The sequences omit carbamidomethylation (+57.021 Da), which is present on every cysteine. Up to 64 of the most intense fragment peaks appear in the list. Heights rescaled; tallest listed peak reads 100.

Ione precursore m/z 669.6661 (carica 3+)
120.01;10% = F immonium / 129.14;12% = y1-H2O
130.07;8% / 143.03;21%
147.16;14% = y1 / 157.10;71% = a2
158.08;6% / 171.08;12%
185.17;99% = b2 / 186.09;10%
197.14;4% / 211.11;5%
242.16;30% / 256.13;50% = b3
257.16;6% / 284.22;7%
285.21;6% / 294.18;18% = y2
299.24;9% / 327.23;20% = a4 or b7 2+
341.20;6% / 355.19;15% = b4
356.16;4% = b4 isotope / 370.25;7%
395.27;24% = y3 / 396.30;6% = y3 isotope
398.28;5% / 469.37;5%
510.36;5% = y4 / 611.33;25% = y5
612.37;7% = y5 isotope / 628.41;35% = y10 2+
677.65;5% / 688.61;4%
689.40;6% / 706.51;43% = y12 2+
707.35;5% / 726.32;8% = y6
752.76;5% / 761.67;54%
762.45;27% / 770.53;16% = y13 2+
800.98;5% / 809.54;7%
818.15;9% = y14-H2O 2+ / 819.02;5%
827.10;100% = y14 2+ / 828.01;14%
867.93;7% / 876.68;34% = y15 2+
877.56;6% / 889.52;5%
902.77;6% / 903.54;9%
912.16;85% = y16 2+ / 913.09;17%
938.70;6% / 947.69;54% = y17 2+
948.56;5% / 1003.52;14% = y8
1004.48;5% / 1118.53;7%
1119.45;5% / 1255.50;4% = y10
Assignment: IAAVLQGVHDNYDTDTFK (confidence 0.99)
PTMs: none; Formula: C89H135N23O30; Monoisotopic mass: 2005.9745 Da; Error: +1.0 ppm; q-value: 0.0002

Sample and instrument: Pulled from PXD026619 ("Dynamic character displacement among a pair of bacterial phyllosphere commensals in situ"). Species in the dataset: Rhizobium sp. Leaf68 and Sphingomonas sp. Leaf257. Proteolytic enzyme: trypsin. Instrument = Orbitrap Fusion; fragmentation = HCD. Fragment m/z values are accurate only to about 0.5.